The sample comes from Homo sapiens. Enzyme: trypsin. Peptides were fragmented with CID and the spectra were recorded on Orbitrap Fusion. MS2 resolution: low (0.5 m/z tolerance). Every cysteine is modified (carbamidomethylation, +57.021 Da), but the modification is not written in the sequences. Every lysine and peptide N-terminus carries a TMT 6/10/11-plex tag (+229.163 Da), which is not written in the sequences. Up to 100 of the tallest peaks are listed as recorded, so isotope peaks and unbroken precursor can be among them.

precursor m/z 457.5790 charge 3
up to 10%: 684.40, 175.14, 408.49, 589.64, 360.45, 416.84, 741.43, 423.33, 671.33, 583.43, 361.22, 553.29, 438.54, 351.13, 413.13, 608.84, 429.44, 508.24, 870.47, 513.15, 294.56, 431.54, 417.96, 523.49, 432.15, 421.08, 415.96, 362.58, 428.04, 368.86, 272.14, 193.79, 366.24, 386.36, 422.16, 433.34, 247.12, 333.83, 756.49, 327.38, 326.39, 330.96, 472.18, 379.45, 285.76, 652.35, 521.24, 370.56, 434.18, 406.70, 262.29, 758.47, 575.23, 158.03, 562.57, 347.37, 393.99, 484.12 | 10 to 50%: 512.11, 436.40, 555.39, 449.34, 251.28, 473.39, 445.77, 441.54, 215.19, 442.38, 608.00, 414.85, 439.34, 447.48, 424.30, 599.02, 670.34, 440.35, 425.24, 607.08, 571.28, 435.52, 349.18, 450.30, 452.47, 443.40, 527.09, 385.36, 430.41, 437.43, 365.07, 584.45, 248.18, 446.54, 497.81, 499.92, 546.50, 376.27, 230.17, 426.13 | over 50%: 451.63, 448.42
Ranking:
1) RDSLGTYSSR 99%
Theoretical neutral mass: 1369.7153 Da; Precursor error: -0.1 ppm; Intensity explained: 27%; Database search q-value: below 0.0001; Taxon: Homo sapiens; Residues whose order the peaks leave open: R1-D2, S3-L4
Assigned peaks: y1 175.14; b2²⁺ 251.28; y2 262.29; y3 349.18; b6²⁺ 430.41; parent-H2O³⁺ 451.63; a2 473.39; y4 or b7²⁺ 512.11; b8²⁺ 555.39; b3-NH3 571.28; b9²⁺ 599.02; y6 670.34; y6 13C 671.33; b4-NH3 684.40; b5 758.47; y8 870.47